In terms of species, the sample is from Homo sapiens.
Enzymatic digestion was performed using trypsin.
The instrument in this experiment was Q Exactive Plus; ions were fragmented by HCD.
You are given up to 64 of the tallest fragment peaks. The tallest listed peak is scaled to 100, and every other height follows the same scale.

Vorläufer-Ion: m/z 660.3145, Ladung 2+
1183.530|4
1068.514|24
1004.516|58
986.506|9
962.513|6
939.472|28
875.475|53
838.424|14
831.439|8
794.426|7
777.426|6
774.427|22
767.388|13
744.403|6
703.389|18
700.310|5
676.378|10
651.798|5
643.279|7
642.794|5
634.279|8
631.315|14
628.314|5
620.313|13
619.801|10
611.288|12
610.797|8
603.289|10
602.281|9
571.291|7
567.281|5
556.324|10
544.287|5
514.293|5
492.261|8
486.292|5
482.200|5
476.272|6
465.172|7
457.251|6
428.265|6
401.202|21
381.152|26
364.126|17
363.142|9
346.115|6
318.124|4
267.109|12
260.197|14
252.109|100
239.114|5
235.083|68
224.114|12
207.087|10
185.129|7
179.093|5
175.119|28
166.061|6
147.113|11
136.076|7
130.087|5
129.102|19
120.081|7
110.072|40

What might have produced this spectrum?
NHETAFQGM(ox)LR
Estimated confidence: very strong, 99%

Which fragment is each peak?
110.072: H immonium; 120.081: F immonium; 175.119: y1+; 224.114: a2+; 235.083: b2-NH3+; 239.114: int. HE-CO; 252.109: b2+; 267.109: int. HE; 363.142: b3-H2O+; 364.126: b3-NH3+; 381.152: b3+; 428.265: y4-CH4SO+; 465.172: b4-NH3+; 482.200: b4+; 492.261: y4+; 556.324: y5-CH4SO+; 571.291: y10-CH4SO++; 603.289: y10++; 620.313: y5+; 628.314: precursor-CH4SO++; 651.798: precursor-NH3++; 700.310: b6+; 703.389: y6-CH4SO+; 767.388: y6+; 774.427: y7-CH4SO+; 838.424: y7+; 875.475: y8-CH4SO+; 939.472: y8+; 1004.516: y9-CH4SO+; 1068.514: y9+
Likely co-fragmented peptide: RPPGPTTSPASTSLSSPGQR [z=3] - 457.251: y4+; 544.287: y5+; 631.315: y6+; 744.403: y7+